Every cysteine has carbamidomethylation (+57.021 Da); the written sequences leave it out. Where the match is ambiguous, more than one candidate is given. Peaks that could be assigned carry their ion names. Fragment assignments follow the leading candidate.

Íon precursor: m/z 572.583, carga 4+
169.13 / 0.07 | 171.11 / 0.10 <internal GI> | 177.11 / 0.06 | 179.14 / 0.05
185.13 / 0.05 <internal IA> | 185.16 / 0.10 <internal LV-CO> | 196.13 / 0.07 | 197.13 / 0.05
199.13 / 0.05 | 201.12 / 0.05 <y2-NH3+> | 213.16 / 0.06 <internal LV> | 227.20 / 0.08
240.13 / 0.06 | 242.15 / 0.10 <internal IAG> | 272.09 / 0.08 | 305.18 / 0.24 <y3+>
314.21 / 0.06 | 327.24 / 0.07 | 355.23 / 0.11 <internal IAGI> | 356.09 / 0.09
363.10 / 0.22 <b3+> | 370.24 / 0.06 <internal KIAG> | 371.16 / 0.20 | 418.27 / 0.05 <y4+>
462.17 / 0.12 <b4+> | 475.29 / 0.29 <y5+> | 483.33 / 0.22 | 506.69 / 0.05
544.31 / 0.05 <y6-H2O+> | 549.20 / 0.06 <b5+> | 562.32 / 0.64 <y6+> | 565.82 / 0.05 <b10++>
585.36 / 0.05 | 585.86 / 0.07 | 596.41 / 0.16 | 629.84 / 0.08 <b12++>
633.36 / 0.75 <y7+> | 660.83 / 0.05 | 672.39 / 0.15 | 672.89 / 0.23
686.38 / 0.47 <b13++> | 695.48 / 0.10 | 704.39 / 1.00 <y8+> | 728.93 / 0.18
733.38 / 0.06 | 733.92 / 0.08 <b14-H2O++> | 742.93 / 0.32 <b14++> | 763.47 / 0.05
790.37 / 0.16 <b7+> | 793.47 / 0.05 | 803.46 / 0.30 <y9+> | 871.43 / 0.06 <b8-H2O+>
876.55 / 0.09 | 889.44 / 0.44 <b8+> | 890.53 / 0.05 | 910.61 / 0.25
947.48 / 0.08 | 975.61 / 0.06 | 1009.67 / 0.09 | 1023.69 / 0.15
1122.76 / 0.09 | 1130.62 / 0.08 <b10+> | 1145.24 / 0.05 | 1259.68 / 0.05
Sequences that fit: {"SDCVSKLVKIAGIIVAASGISAK": 0.99}
PTMs: only the fixed ones; Theoretical neutral mass: 2286.2981 Da; Share of listed intensity explained: 64%; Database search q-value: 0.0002; Protein: DNA replication licensing factor Mcm5 (Mcm5, Q9VGW6); Taxon: Drosophila melanogaster; Observed mass: 2286.303 Da

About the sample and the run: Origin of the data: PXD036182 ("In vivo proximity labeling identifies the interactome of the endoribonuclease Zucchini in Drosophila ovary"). Sample origin: Drosophila melanogaster. Conditions of this sample: material: ovary; extract: streptavidin-enriched biotinylated peptides. The peptides result from digestion with trypsin. Data were collected with HCD fragmentation on Orbitrap Eclipse.